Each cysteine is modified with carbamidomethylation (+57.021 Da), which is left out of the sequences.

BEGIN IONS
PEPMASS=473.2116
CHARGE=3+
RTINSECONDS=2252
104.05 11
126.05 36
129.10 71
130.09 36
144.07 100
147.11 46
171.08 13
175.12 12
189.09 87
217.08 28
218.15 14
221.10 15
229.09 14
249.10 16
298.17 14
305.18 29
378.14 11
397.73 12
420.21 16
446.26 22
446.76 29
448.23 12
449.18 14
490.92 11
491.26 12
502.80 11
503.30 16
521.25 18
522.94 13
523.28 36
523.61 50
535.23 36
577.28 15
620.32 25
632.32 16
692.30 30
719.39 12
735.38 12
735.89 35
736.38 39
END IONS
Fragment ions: 175.12 is y(1) +R | 448.23 is y(3) +LC | 577.28 is y(4) +E | 692.30 is y(5) +D | 249.10 is b(2)-H2O | 378.14 is b(3)-H2O | 449.18 is b(4)-H2O | 104.05 is immonium M
Top candidate: EHEAMKDELCR
How sure: probable, 90%
Molecular formula: C56H92N18O21S2; Calculated mass: 1416.6126 Da; Intensity explained: 12%; Backbone bonds with an ion: 4 of 10; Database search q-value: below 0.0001; Protein's organism: Mus musculus

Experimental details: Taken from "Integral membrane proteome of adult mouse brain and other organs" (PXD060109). Sample origin: Mus musculus. Sample details: genotype: wild type; material: skeletal muscle; extract: integral membrane fraction (carbonate-extracted); time: adult. Protease for the digest: trypsin.